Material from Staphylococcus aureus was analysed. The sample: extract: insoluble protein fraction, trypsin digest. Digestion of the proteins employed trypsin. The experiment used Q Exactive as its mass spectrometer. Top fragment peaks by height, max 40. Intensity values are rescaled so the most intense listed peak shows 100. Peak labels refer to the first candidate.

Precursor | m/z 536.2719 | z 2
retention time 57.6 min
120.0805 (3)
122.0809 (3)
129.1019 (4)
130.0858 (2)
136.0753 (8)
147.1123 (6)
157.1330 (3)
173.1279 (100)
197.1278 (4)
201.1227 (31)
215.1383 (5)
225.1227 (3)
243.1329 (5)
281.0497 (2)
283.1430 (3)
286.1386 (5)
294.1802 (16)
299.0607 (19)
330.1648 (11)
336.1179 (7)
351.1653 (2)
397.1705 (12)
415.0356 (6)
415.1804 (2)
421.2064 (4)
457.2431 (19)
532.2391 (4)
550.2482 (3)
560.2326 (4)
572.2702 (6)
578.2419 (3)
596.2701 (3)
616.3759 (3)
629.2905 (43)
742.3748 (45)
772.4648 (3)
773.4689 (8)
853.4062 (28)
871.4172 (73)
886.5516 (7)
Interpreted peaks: [(147.1123, "y1"), (294.1802, "y2"), (457.2431, "y3"), (572.2702, "y4"), (629.2905, "y5"), (742.3748, "y6"), (871.4172, "y7"), (201.1227, "b2"), (330.1648, "b3"), (129.1019, "y1-H2O"), (130.0858, "y1-NH3"), (853.4062, "y7-H2O"), (173.1279, "a2"), (215.1383, "int(LE-CO)"), (225.1227, "int(LE-H2O)"), (243.1329, "int(LE)"), (286.1386, "int(LGD)"), (336.1179, "int(GDY)"), (415.1804, "int(ELGD)"), (120.0805, "Imm-F"), (136.0753, "Imm-Y")]
Call: SLELGDYFK (very strong, 99%)
Mods: none
Elemental formula: C50H74N10O16
Mass error: +0.8 ppm
Explained intensity: 81%
Backbone bonds with an ion: 7 of 8
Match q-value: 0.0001
Protein: Ornithine aminotransferase 2 (rocD2, P60297)
Residues: 312-320
Taxon: Staphylococcus aureus